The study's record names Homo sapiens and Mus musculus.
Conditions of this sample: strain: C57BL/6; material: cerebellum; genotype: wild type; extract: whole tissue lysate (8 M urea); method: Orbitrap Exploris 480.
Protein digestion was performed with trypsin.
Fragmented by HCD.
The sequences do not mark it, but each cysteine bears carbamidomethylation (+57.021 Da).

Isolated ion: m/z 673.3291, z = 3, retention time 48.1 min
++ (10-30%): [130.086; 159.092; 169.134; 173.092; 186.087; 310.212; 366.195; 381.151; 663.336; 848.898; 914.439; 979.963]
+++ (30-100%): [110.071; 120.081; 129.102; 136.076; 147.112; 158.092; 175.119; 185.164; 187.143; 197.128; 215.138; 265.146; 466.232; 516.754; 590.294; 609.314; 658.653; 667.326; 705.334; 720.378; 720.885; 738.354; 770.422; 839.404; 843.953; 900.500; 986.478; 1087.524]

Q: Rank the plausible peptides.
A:
1. RRSETTAETFTEWTFR - 0.99

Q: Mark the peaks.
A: 175.119 -> y1+ +R; 609.314 -> y4+ +WTF; 738.354 -> y5+ +E; 839.404 -> y6+ +T; 986.478 -> y7+ +F; 1087.524 -> y8+ +T; 265.146 -> b4++; 366.195 -> b6++ +TT; 466.232 -> b8++ +AE; 516.754 -> b9++ +T; 590.294 -> b10++ +F; 705.334 -> b12++ +TE; 848.898 -> b14++ +WT; 158.092 -> y1-NH3+; 914.439 -> b8-NH3+; 667.326 -> prec-H2O+++; 173.092 -> int. TA; 120.081 -> imm. F; 159.092 -> imm. W